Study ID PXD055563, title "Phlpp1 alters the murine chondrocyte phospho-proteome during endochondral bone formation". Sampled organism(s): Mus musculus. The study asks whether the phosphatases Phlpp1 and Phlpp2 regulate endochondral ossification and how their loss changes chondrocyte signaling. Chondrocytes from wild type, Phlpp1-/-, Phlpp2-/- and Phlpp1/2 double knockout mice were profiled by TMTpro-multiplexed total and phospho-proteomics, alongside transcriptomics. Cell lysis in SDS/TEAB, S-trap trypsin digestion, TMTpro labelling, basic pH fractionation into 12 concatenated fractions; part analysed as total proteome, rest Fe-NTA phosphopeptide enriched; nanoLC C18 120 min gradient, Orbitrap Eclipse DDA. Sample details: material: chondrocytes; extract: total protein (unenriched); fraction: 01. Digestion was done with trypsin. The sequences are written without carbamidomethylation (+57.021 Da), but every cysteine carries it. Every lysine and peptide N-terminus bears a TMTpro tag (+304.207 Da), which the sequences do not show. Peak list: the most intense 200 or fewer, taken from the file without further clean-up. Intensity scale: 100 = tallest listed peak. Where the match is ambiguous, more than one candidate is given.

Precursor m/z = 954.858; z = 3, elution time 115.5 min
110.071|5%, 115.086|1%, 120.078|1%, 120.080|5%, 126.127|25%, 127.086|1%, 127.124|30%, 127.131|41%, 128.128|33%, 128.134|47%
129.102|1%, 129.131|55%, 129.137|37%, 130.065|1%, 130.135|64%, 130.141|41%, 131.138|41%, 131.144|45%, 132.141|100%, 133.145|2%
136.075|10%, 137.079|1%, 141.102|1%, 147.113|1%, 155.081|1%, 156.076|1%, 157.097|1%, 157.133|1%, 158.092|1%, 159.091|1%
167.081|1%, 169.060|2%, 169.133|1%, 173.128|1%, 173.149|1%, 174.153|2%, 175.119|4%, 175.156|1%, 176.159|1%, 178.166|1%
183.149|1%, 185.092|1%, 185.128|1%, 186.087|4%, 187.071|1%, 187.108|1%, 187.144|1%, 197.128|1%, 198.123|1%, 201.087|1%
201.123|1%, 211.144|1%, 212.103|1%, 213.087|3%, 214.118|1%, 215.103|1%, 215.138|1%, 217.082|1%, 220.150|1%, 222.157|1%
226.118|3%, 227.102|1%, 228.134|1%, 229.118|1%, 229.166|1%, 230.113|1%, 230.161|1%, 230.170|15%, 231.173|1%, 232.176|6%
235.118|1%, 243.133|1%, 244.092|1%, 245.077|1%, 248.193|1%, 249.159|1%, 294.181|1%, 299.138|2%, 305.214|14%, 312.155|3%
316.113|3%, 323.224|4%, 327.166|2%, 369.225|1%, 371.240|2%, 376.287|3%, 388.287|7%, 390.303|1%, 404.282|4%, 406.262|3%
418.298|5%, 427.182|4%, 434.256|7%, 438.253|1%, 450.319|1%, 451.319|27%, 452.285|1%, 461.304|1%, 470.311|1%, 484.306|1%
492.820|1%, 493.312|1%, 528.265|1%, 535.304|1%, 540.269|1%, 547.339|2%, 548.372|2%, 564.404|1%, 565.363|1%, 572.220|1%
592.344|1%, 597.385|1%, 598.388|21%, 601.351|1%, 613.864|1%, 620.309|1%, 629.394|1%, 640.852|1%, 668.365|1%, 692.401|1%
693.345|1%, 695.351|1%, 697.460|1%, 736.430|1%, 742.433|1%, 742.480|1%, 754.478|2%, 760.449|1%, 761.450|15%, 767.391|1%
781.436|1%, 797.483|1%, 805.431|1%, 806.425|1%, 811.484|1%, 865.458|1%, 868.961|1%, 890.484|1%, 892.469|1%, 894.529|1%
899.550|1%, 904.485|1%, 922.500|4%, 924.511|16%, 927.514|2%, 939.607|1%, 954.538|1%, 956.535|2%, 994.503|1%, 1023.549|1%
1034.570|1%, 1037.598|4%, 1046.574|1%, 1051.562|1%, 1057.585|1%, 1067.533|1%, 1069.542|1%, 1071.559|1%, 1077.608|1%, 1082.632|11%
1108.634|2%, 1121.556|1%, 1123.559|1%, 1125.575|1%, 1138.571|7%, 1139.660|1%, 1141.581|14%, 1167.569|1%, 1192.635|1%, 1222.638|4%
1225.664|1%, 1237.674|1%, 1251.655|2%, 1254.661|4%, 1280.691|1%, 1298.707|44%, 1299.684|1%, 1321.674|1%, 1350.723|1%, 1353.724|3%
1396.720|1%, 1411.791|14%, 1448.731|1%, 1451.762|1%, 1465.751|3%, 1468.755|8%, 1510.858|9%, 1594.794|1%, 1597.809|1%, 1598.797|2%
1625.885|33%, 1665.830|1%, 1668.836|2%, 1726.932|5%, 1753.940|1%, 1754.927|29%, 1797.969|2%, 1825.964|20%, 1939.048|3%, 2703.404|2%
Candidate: ETKDTDIVDEAIYYFK, probability 99%
PTMs: only the fixed ones; Elemental formula: C113[13C]21H207N21[15N]6O40; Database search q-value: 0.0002; Species: Mus musculus; Order not fixed by the main ion series: none
Fragment matches: tag reporter = 132.141 | tag reporter = 130.135 | tag reporter = 129.131 | tag reporter = 128.134 | tag reporter = 131.144 | b6 = 1298.707 | tag reporter = 131.138 | tag reporter = 127.131 | tag reporter = 130.141 | tag reporter = 129.137 | tag reporter = 128.128 | b9 = 1625.885 | tag reporter = 127.124 | b10 = 1754.927 | y1 = 451.319 | tag reporter = 126.127 | y2 = 598.388 | b11 = 1825.964 | y4 = 924.511 | y3 = 761.450 | tag ion = 305.214 | b7 = 1411.791 | b4 = 1082.632 | imm(Y) = 136.075 | b8 = 1510.858 | b1 = 434.256 | imm(F) = 120.080 | a10 = 1726.932 | y5 = 1037.598 | b12 = 1939.048 | a1 = 406.262 | DEA internal = 316.113 | tag reporter = 133.145 | a11 = 1797.969 | y6 = 1108.634 | DI-CO internal = 201.123 | b3(2+) = 484.306 | y7 = 1237.674 | DE internal = 245.077 | b11-H2O(2+) = 904.485 | b5(2+) = 592.344 | b2 = 535.304 | DI internal = 229.118 | b10-H2O(2+) = 868.961 | EA internal = 201.087 | VD internal = 215.103 | b6-H2O(2+) = 640.852 | imm(Y) isotope = 137.079 | AI internal = 185.128 | DT internal = 217.082 | VD-CO internal = 187.108 | y9 = 1451.762 | AI-CO internal = 157.133 | a3 = 939.607 | b6-H2O = 1280.691 | b13(2+) = 1051.562